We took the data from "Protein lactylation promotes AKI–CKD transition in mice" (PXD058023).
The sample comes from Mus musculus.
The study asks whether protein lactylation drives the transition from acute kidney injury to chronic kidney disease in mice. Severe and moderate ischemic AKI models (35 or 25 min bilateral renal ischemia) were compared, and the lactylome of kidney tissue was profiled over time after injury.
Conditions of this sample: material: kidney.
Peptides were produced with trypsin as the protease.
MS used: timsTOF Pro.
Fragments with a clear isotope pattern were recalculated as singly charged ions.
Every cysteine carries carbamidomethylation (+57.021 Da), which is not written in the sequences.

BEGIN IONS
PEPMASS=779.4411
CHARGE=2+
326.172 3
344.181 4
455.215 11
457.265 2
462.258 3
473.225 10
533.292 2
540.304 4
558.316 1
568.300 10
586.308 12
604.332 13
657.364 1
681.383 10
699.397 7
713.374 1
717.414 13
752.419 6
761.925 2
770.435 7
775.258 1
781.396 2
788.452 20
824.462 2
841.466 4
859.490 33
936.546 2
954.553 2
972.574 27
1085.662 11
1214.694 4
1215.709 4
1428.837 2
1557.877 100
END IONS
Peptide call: EK(hib)EILAAIAADLSK [90%]
Molecular formula: C69H120N16O24
Calculated monoisotopic mass: 1556.8661 Da
Precursor mass error: +1.0 ppm
Matched intensity: 96%
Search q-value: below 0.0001
Measured neutral mass: 1556.868 Da
Residues whose order the peaks leave open: D11-K14
Peak assignments: b2-H2O = 326.172, b2 = 344.181, b3-H2O = 455.215, internal K(hib)EI = 457.265, y4 = 462.258, b3 = 473.225, y5 = 533.292, b10-NH3++ = 540.304, a4 = 558.316, b4-H2O = 568.300, b4 = 586.308, y6 = 604.332, b5-H2O = 681.383, b5 = 699.397, y7 = 717.414, b6-H2O = 752.419, b6 = 770.435, y8 = 788.452, b7 = 841.466, y9 = 859.490, b8-H2O = 936.546, b8 = 954.553, y10 = 972.574, y11 = 1085.662, y12 = 1214.694, y13 = 1428.837, prec = 1557.877